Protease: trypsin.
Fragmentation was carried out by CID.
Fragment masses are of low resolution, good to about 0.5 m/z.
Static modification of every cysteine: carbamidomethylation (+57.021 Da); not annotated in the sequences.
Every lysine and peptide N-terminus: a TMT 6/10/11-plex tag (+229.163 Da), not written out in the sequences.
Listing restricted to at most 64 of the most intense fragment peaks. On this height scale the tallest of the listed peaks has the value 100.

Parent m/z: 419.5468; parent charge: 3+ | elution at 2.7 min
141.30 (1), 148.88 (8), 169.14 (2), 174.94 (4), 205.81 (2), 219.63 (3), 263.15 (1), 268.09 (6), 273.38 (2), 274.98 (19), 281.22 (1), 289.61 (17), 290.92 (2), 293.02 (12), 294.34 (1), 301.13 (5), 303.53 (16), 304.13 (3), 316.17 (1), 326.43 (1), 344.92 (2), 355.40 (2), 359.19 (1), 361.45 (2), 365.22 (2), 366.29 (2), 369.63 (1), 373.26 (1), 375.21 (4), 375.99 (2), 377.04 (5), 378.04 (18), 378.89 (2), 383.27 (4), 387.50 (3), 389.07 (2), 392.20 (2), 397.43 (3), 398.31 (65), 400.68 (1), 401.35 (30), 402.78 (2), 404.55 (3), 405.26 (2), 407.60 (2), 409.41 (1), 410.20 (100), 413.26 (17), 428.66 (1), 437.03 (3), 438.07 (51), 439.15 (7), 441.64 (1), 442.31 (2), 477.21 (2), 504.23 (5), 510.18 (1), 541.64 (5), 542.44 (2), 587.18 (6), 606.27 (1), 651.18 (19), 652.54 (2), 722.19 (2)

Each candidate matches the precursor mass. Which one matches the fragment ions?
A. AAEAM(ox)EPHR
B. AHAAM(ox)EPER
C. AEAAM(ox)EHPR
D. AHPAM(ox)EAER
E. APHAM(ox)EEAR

D, which is AHPAM(ox)EAER.

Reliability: 99%
Peak labels: y7++ or a2 (410.20), b2 (438.07), y7-H2O++ (401.35), y5 (651.18), b4++ (303.53), b2 M+1 (439.15), b8++ (541.64), b1 (301.13), b5++ (377.04), y4 (504.23), y3 (375.21), y1 (174.94), b2++ (219.63), y2 (304.13), y6 (722.19), b7++ (477.21)